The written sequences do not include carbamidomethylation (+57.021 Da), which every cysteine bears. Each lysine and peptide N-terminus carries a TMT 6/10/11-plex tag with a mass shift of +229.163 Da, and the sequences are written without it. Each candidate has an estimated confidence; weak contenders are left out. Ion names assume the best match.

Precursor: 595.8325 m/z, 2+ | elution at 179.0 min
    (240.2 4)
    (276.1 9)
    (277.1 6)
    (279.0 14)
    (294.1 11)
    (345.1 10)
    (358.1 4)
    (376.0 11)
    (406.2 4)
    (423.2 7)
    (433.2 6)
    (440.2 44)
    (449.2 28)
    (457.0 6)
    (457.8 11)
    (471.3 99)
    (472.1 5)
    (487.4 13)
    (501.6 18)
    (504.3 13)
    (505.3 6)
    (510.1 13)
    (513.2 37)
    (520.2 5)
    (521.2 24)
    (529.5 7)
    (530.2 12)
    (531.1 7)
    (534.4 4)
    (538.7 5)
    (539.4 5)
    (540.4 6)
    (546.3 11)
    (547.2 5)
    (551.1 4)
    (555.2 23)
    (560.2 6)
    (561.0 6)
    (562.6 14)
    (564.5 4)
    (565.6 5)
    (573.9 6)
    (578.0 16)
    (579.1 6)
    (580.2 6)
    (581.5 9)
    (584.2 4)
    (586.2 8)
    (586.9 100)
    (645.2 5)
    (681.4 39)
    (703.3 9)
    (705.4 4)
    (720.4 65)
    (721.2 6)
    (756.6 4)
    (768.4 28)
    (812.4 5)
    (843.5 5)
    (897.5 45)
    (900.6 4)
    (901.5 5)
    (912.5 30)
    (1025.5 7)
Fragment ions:
ion	m/z
y2+ +QF	294.1
y3+ +E	423.2
y4+ +S	510.1
y6+ +PL	720.4
b1+ +Q	358.1
b2+ +I	471.3
b4+ +PL	681.4
b5+ +S	768.4
b6+ +E	897.5
b7+ +Q	1025.5
y2-H2O+	276.1
y3-NH3+	406.2
y6-NH3+	703.3
a3+	540.4
parent-H2O++	586.9
b2+ iso1	472.1
y6+ iso1	721.2
ID: QIPLSEQF (0.99)
Formula: C52[13C]4H88N11[15N]O16 | Matched intensity: 48% | Bonds covered: 6 of 7 | From protein: Aldehyde oxidase 1 (Aox1, Q9Z0U5) | Organism: Rattus norvegicus | Measured neutral mass: 1189.650 Da | Peptide ends: one end was not made by the enzyme

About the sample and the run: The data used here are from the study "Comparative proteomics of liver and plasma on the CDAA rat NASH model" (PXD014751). Biological source: Rattus norvegicus. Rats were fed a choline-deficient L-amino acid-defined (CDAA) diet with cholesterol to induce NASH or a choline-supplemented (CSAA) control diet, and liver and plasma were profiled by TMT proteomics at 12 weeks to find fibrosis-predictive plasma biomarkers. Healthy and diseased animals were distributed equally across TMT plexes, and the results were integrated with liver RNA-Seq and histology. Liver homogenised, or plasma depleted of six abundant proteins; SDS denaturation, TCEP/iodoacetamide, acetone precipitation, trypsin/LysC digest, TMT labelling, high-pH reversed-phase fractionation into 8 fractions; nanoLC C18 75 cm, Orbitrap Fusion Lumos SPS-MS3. Proteolysis: trypsin. Note that the data were acquired on Orbitrap Fusion Lumos with CID fragmentation. MS2 resolution: low (0.5 m/z tolerance).